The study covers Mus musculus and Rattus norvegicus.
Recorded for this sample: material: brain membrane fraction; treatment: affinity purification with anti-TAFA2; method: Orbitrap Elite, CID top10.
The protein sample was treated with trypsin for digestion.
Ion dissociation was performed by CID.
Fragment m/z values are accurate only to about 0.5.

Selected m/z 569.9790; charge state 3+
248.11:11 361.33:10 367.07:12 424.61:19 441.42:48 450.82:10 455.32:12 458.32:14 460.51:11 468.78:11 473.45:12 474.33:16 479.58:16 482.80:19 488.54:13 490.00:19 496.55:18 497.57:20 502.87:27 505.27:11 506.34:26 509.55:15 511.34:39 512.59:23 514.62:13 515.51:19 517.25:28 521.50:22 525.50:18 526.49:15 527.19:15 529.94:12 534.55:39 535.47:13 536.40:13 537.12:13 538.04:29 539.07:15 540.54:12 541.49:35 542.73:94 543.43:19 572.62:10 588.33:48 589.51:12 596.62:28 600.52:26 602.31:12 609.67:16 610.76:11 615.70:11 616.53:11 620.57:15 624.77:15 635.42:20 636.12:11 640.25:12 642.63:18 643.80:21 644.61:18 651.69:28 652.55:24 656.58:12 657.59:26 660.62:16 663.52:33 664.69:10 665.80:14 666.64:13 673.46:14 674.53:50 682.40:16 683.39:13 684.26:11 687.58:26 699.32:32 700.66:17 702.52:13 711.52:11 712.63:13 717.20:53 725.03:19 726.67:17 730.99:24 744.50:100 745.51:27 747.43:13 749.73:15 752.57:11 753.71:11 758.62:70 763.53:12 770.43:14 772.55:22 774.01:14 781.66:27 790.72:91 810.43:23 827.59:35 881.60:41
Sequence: KM(ox)YFIQHGVAGVITK (confidence 0.99)
Modifications: oxidation on M2
Elemental formula: C79H126N20O20S
Theoretical neutral mass: 1706.9178 Da
Precursor error: -1.5 ppm
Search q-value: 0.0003
Residues whose order the peaks leave open: F4-I5, T14-K15
Marked peaks: y2+ or a2+ 248.11, y3+ 361.33, y9++ 441.42, b7++ 482.80, y10++ 505.27, b8++ 511.34, y5+ 517.25, y6+ 588.33, y6+ isotope 589.51, b11++ 624.77, y12++ 635.42, b12++ 674.53, y7+ 687.58, b5+ 699.32, y13++ 717.20, b13++ 730.99, y8+ 744.50, y8+ isotope 745.51, b14++ or y14-H2O++ 781.66, y14++ 790.72, b6+ 827.59, y9+ 881.60